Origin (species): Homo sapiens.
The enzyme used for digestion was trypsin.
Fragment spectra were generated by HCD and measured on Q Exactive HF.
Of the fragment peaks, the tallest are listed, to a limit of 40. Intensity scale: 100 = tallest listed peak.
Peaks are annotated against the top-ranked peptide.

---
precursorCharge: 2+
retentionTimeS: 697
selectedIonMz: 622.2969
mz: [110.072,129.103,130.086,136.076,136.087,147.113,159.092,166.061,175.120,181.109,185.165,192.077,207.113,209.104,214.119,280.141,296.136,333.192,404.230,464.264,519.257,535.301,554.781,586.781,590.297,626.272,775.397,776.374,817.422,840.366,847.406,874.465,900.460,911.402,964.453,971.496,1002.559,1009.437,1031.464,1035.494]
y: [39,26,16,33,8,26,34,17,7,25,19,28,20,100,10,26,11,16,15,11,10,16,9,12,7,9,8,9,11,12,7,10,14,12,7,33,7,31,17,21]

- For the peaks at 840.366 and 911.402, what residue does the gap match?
  Between the peaks lies a gap of 71.036, matching alanine (A), for which the residue mass is 71.037.

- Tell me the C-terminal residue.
  K = lysine.

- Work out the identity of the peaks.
  147.113	y1 +K
333.192	y2 +W
404.230	y3 +A
519.257	y4 +D
817.422	y7 +AQV
964.453	y8 +M[Oxidation]
1035.494	y9 +A
586.781	y10++ +H
209.104	b2 +AH
280.141	b3 +A
626.272	b6 +M[Oxidation]AQ
840.366	b8 +VD
911.402	b9 +A
129.103	y1-H2O
130.086	y1-NH3
900.460	y8-CH4SO
971.496	y9-CH4SO
554.781	y10-CH4SO++
776.374	b8-CH4SO
847.406	b9-CH4SO
181.109	a2
590.297	parent-CH4SO++
110.072	immonium H
159.092	immonium W

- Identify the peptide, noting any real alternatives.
  AHAM[Oxidation]AQVDAWK
Assignment confidence: 99%
Other contenders: n/a

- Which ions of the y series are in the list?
  y1, y2, y3, y4, y7, y8, y9 and y10.

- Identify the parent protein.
  Acyl-coenzyme A thioesterase 1 (ACOT1, Q86TX2), residues 390 to 400; it is shared, with other genes numbering 1.

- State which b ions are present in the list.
  b2, b3, b6, b8 and b9.